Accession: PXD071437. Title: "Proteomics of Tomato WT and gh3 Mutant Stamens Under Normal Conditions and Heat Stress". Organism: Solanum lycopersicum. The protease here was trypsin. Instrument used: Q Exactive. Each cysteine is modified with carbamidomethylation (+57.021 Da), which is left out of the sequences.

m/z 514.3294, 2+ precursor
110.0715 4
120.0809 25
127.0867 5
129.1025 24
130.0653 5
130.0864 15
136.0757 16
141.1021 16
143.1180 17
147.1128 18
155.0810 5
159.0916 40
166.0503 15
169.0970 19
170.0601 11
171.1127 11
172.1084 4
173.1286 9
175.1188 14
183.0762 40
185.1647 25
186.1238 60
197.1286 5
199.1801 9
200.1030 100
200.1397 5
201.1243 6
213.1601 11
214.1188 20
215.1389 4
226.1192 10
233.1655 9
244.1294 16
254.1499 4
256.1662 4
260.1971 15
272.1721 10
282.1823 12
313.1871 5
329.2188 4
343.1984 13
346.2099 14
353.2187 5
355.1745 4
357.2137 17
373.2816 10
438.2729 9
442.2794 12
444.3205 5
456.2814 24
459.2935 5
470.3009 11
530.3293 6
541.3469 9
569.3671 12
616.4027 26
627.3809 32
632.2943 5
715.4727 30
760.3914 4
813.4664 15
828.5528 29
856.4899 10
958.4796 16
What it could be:
* AQIVTAALIK (0.99)
Modified residues: none
Formula: C47H86N12O13
Share of listed intensity explained: 41%
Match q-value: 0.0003
Organism: Solanum lycopersicum
Observed mass: 1026.644 Da
Annotation: 129.1025 y1-H2O, 130.0864 y1-NH3, 147.1128 y1, 172.1084 a2, 183.0762 b2-NH3, 200.1030 b2, 226.1192 internal TAA-H2O, 244.1294 internal TAA, 256.1662 internal AAL, 260.1971 y2, 313.1871 b3, 343.1984 internal VTAA, 357.2137 internal TAAL, 373.2816 y3, 444.3205 y4, 470.3009 y9-NH3(2+), 616.4027 y6, 715.4727 y7, 828.5528 y8